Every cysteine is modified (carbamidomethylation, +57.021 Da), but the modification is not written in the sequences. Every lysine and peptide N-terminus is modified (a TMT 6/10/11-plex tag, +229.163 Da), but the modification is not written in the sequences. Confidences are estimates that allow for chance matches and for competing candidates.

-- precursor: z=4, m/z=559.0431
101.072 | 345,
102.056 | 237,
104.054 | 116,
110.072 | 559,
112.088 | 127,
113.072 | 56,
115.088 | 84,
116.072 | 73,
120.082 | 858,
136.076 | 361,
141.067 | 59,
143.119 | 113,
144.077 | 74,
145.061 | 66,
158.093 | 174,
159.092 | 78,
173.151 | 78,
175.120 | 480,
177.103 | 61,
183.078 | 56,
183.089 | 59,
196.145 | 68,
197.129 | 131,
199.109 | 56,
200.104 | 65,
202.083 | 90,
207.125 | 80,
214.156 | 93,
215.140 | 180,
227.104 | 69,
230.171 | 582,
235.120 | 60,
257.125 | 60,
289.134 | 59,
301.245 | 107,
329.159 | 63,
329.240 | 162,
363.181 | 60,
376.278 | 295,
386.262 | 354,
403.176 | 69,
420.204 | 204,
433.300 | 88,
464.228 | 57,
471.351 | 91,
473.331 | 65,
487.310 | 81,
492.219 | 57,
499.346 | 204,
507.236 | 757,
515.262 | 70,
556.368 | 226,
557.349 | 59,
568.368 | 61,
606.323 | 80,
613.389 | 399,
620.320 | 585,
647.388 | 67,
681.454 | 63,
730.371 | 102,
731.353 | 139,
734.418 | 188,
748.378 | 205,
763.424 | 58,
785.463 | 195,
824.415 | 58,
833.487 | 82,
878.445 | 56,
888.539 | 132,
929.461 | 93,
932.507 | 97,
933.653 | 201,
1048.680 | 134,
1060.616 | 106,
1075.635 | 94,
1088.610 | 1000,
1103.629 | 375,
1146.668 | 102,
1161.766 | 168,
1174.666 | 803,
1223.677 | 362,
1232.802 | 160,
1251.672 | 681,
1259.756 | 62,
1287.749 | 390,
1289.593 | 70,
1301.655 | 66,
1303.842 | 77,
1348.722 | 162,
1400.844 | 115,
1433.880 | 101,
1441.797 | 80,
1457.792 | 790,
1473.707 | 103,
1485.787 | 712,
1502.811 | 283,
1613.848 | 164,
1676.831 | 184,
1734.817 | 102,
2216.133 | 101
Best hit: VGLGGFGDRYPHQLSGGMR
Probability: 99%
Molecular formula: C95[13C]4H154N29[15N]O27S
Error: +0.4 ppm
From protein: ABC transporter ATP-binding protein (H16_A2382, Q0K944)
Protein's organism: Cupriavidus necator
Neutral mass: 2232.143 Da
Residues whose order the peaks leave open: G7-D8, G17-M18
Fragment matches: immonium Q = 101.072; immonium M = 104.054; immonium H = 110.072; immonium R-NH3 = 112.088; immonium F = 120.082; immonium Y = 136.076; internal SG = 145.061; y1-NH3 = 158.093; y1 = 175.120; internal SGG = 202.083; internal PH-CO = 207.125; intact tag = 230.171; internal PH = 235.120; y2-NH3 = 289.134; a1 = 301.245; internal GDR = 329.159; b1 = 329.240; y3 = 363.181; b2 = 386.262; y4-NH3 = 403.176; y4 = 420.204; a3 = 471.351; internal GDRY = 492.219; b3 = 499.346; y5 = 507.236; b4 = 556.368; b5 = 613.389; y6 = 620.320; y7-H2O = 730.371; y7-NH3 = 731.353; y7 = 748.378; b8 = 932.507; a9 = 1060.616; b9 = 1088.610; a10 = 1223.677; b10 = 1251.672; y11 = 1301.655; b11 = 1348.722; a12 = 1457.792; y13 = 1473.707; b12 = 1485.787; b13 = 1613.848; y16 = 1734.817

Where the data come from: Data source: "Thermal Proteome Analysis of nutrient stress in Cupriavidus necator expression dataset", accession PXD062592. Sample source (organism): Cupriavidus necator H16. Sample details: strain: H16; material: cells. The proteins had been digested by trypsin. MS/MS acquired on Q Exactive. Charge deconvolution was applied to those fragments whose charge was readable.